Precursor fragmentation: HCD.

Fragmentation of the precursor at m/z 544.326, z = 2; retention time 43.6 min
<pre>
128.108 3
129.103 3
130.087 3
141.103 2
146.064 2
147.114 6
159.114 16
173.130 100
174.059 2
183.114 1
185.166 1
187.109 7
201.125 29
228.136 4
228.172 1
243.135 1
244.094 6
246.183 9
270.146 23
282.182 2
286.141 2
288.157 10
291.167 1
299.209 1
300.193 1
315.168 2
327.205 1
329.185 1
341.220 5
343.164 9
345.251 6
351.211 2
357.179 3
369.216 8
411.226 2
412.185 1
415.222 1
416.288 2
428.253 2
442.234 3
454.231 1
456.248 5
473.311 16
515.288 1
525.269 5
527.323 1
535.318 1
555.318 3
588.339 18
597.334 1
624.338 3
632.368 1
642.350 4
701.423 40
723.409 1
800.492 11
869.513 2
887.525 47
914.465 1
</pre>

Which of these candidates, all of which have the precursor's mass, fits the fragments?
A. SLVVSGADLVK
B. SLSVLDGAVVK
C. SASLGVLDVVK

SLSVLDGAVVK, candidate B. The counts of b and y ions that match are 5 for A, 11 for B and 4 for C.

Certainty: 0.99
Annotation:
y1-H2O 129.103
y1-NH3 130.087
y1 147.114
SV-CO internal 159.114
a2 173.130
b2-H2O 183.114
SV internal 187.109
b2 201.125
GAV internal 228.136
y2-H2O 228.172
DGA internal 244.094
y2 246.183
b3-H2O 270.146
LSV-H2O internal 282.182
LDG internal 286.141
b3 288.157
LSV internal 300.193
GAVV internal 327.205
DGAV internal 343.164
y3 345.251
LDGA internal 357.179
b4-H2O 369.216
SVLD internal 415.222
y4 416.288
y5 473.311
parent-H2O(2+) 535.318
y6 588.339
y7 701.423
y8 800.492
y9-H2O 869.513
y9 887.525